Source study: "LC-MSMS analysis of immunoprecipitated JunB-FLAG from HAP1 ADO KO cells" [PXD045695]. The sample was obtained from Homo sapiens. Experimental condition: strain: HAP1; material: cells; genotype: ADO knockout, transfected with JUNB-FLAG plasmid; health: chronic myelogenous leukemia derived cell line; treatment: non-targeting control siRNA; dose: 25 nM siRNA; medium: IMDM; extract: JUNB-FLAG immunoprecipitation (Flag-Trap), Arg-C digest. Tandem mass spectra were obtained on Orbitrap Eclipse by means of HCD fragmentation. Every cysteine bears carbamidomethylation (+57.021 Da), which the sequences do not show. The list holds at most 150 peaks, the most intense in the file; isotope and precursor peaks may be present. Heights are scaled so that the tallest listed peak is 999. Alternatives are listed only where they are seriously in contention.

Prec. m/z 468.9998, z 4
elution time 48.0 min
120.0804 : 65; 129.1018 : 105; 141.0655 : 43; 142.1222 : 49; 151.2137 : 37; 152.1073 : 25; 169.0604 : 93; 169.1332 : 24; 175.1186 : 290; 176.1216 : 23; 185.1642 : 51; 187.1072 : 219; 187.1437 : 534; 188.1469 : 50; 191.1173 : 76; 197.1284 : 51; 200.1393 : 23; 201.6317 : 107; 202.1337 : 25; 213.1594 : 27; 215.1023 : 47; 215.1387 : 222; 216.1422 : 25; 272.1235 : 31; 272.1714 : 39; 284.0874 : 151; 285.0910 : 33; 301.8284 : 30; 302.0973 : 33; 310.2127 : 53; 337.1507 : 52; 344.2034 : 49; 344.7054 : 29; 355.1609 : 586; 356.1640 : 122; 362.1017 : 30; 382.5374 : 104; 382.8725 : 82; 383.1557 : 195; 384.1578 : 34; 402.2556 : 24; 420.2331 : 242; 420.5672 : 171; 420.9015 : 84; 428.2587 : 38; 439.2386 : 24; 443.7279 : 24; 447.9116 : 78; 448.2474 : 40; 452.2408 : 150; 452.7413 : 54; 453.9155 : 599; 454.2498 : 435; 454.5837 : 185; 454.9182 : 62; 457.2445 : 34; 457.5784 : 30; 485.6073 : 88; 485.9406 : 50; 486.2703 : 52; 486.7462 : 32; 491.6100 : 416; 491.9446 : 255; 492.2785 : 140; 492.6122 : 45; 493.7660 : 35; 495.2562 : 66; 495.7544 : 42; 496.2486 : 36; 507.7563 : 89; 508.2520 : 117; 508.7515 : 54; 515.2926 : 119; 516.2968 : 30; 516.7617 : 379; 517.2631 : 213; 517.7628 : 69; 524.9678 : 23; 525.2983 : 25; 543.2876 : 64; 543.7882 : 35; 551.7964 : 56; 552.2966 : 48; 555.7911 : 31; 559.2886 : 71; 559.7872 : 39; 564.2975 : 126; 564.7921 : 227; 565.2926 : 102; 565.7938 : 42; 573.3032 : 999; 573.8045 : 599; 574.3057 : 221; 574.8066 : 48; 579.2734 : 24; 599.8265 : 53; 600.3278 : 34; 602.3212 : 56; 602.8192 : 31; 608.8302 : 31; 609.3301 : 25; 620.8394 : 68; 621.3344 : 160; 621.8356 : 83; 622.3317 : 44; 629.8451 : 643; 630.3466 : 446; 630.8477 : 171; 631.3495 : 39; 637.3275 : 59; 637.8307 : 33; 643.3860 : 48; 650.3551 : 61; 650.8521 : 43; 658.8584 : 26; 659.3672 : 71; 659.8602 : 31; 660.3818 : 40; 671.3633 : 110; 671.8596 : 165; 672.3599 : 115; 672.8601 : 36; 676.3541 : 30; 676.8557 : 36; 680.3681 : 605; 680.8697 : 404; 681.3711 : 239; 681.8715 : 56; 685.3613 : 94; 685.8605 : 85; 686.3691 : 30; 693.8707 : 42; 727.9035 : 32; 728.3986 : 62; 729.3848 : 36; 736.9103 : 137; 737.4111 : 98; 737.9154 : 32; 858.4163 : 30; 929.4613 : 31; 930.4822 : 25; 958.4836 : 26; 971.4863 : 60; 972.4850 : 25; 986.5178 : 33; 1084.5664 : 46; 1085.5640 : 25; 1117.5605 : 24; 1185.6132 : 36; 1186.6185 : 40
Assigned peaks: 175.12 y1, 402.26 y3, 201.63 y3(2+), 344.20 y5(2+), 452.24 y7(2+), 301.83 y7(3+), 516.76 y8(2+), 573.30 y9(2+), 382.54 y9(3+), 629.85 y10(2+), 420.23 y10(3+), 680.37 y11(2+), 453.92 y11(3+), 736.91 y12(2+), 491.61 y12(3+), 302.10 b3, 443.73 y7-NH3(2+), 507.76 y8-H2O(2+), 508.25 y8-NH3(2+), 564.30 y9-H2O(2+), 564.79 y9-NH3(2+), 620.84 y10-H2O(2+), 621.33 y10-NH3(2+), 671.36 y11-H2O(2+), 671.86 y11-NH3(2+), 727.90 y12-H2O(2+), 728.40 y12-NH3(2+), 169.06 b2-H2O, 284.09 b3-H2O, 383.16 b4-H2O, 185.16 internal VL-CO, 187.11 internal DV-CO, 187.14 internal LT-CO, 197.13 internal LT-H2O, 213.16 internal VL, 215.10 internal DV, 215.14 internal LT, 272.12 internal GDV, 176.12 y1 isotope, 188.15 internal LT-CO isotope, 202.13 y3(2+) isotope, 216.14 internal LT isotope, 285.09 b3-H2O isotope, 344.71 y5(2+) isotope, 382.87 y9(3+) isotope, 384.16 b4-H2O isotope, 420.57 y10(3+) isotope, 420.90 y10(3+) 2nd isotope, 452.74 y7(2+) isotope, 454.25 y11(3+) isotope, 454.58 y11(3+) 2nd isotope, 454.92 y11(3+) 3rd isotope, 491.94 y12(3+) isotope, 492.28 y12(3+) 2nd isotope, 492.61 y12(3+) 3rd isotope, 508.75 y8-NH3(2+) isotope, 517.26 y8(2+) isotope, 517.76 y8(2+) 2nd isotope, 565.29 y9-NH3(2+) isotope, 565.79 y9-NH3(2+) 2nd isotope, 573.80 y9(2+) isotope, 574.31 y9(2+) 2nd isotope, 574.81 y9(2+) 3rd isotope, 621.84 y10-NH3(2+) isotope, 622.33 y10-NH3(2+) 2nd isotope, 630.35 y10(2+) isotope, 630.85 y10(2+) 2nd isotope, 631.35 y10(2+) 3rd isotope, 672.36 y11-NH3(2+) isotope, 672.86 y11-NH3(2+) 2nd isotope, 680.87 y11(2+) isotope, 681.37 y11(2+) 2nd isotope, 681.87 y11(2+) 3rd isotope, 737.41 y12(2+) isotope, 737.92 y12(2+) 2nd isotope
Plausible peptides:
1. EGDVLTLLESEREARR | 0.99
Mods: none
Calculated monoisotopic mass: 1871.9701 Da
Mass error: -0.0 ppm
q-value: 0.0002
Protein: Small ribosomal subunit protein eS28 (RPS28, P62857)
Protein positions: 52-67
Taxon: Homo sapiens
Order not fixed by the main ion series: E1-D3, S10-E11, R12-E13, A14-R15